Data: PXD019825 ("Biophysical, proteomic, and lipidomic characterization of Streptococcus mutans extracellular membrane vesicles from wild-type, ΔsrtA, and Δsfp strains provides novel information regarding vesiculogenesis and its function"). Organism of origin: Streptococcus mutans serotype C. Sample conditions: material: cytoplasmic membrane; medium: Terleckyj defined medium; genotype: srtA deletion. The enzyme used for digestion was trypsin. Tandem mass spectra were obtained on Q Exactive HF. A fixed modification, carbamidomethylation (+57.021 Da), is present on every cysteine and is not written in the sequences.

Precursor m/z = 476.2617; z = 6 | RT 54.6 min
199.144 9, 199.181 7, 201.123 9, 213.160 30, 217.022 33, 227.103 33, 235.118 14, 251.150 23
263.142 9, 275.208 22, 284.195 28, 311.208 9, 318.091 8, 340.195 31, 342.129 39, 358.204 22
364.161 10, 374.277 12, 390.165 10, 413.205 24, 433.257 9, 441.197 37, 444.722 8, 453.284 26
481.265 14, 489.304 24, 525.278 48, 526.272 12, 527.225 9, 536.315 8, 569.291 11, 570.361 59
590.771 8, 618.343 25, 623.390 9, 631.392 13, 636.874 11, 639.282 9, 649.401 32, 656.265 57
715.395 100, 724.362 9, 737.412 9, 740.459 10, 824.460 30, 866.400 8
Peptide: VVLHSIVPVGRDPHEYEPLPEDVKK
Chance of being right: 90%
Runners-up: nothing close
Modifications: none; Chemical formula: C130H206N34O38; Share of listed intensity explained: 57%; Bond coverage: 9 of 24; Source protein: Metal ABC transporter substrate-binding lipoprotein SloC (sloC, Q9KIJ3); Organism: Streptococcus mutans
Ion assignments: [(199.144, "b2"), (275.208, "y2"), (342.129, "internal PED"), (358.204, "y6 2+"), (364.161, "internal PHE"), (374.277, "y3"), (390.165, "internal YEP"), (441.197, "internal PEDV"), (489.304, "y4"), (525.278, "internal PVGRD"), (527.225, "internal PHEY"), (536.315, "b5"), (569.291, "internal PEDVK"), (570.361, "b11-H2O 2+"), (618.343, "y5"), (631.392, "b6-H2O"), (636.874, "b12 2+"), (649.401, "b6"), (656.265, "internal PHEYE"), (715.395, "y6")]